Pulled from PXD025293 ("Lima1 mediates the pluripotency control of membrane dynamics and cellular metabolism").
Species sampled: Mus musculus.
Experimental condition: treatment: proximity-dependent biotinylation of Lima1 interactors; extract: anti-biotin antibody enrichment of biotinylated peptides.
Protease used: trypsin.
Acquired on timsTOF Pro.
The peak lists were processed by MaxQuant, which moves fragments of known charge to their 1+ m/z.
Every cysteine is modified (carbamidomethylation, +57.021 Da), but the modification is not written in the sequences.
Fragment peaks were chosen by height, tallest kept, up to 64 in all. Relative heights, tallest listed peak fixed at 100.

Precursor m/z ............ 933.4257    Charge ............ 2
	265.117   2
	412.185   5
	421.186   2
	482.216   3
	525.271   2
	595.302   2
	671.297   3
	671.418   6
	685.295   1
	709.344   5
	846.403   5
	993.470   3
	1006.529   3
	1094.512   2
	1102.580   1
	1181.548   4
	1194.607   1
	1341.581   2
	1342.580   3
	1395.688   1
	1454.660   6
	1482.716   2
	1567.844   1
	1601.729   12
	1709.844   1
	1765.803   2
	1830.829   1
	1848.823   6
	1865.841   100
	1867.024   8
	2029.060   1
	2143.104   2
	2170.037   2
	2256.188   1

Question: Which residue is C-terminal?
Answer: Arginine [R].

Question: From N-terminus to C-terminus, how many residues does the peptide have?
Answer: The peptide has 14 residues.

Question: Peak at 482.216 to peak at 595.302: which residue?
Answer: The residue matching the gap of 113.086 is leucine or isoleucine (L/I), residue mass 113.084.

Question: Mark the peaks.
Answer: 482.22 y3 +FCR, 595.30 y4 +L, 709.34 y5 +N, 846.40 y6 +H, 993.47 y7 +F, 1094.51 y8 +T, 1181.55 y9 +S, 1341.58 y10 +C, 671.30 y10++, 1454.66 y11 +L, 1601.73 y12 +F, 265.12 b2 +TY, 412.19 b3 +F, 525.27 b4 +L, 685.30 b5 +C, 1865.84 precursor, 1342.58 y10 isotope

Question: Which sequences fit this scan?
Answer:
- TYFLCSTFHNLFCR, 99%

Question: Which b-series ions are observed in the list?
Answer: b2, b3, b4 and b5.

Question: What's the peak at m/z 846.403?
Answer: The m/z 846.403 peak is y6, meaning the last 6 residues (HNLFCR), charge 1+.

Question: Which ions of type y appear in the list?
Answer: y3, y4, y5, y6, y7, y8, y9, y10, y11 and y12.